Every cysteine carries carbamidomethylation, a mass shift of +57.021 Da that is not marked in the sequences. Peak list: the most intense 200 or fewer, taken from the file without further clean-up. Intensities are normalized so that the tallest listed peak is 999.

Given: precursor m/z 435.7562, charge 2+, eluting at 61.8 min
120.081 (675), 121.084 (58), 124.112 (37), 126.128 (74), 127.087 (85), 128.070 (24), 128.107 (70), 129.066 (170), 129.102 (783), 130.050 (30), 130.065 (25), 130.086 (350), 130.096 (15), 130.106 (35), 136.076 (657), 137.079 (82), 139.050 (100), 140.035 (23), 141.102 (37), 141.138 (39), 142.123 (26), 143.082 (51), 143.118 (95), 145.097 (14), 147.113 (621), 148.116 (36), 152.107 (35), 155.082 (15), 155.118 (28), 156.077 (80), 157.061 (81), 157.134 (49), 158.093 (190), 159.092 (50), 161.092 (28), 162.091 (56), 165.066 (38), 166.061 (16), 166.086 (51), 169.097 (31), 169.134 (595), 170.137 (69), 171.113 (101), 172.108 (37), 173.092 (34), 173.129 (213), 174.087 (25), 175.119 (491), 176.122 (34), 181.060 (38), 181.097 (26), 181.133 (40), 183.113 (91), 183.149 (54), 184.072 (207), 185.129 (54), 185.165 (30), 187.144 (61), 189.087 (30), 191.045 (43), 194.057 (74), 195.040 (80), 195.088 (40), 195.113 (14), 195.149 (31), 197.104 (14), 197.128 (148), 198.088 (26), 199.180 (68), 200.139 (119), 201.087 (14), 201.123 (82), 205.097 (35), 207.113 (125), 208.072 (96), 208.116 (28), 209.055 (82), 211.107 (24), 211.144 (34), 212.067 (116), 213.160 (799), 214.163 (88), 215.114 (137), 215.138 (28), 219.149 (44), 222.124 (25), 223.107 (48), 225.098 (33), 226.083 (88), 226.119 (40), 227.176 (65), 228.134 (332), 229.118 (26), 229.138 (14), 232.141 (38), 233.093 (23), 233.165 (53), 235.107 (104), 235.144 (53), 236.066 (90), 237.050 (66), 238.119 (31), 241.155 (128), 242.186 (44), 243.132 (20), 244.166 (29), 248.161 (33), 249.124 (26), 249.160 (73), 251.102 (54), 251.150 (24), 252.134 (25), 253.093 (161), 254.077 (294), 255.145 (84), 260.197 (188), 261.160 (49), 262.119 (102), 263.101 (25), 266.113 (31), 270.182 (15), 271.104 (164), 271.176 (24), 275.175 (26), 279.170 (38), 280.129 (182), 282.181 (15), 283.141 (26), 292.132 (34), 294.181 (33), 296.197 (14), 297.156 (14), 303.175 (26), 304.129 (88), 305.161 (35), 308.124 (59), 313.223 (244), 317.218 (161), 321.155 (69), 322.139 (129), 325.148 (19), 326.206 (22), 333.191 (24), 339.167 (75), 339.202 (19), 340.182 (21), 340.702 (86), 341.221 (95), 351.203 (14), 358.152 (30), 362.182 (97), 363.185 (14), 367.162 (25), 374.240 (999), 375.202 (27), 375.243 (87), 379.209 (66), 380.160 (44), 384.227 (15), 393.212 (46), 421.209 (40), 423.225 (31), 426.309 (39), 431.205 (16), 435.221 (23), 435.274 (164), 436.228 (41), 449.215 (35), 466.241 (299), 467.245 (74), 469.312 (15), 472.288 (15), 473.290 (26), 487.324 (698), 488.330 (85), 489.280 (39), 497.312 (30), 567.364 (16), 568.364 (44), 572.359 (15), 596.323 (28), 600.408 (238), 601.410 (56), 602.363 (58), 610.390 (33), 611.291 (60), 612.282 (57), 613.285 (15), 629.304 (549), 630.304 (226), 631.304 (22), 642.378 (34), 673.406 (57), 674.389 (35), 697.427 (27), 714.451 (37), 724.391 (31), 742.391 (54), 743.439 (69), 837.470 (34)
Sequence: (ac)-NNILGGLK (probable, 90%)
Precursor error: +0.9 ppm; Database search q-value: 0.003; Protein match: Glycine cleavage system P protein, subunit 1 (gcvP1, Q73M84); Position in protein: 397-404; Organism: Treponema denticola; Precursor neutral mass: 869.498 Da
Interpreted peaks: 129.066: a1; 129.102: y1-H2O; 130.086: y1-NH3; 147.113: y1; 148.116: y1 isotope; 157.061: b1; 228.134: internal-LGG; 229.138: internal-LGG isotope; 242.186: y2-H2O; 244.166: y5++; 253.093: b2-H2O; 254.077: b2-NH3; 260.197: y2; 271.104: b2; 317.218: y3; 341.221: internal-NIL; 367.162: b3-NH3; 374.240: y4; 375.243: y4 isotope; 487.324: y5; 488.330: y5 isotope; 600.408: y6; 601.410: y6 isotope; 697.427: y7-NH3; 714.451: y7

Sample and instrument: The sample was sourced from Treponema denticola ATCC 35405. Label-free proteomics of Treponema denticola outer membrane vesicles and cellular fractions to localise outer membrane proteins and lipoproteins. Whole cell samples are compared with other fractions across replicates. Conditions of this sample: strain: ATCC 35405. Proteolysis was carried out with trypsin. MS instrument: Q Exactive.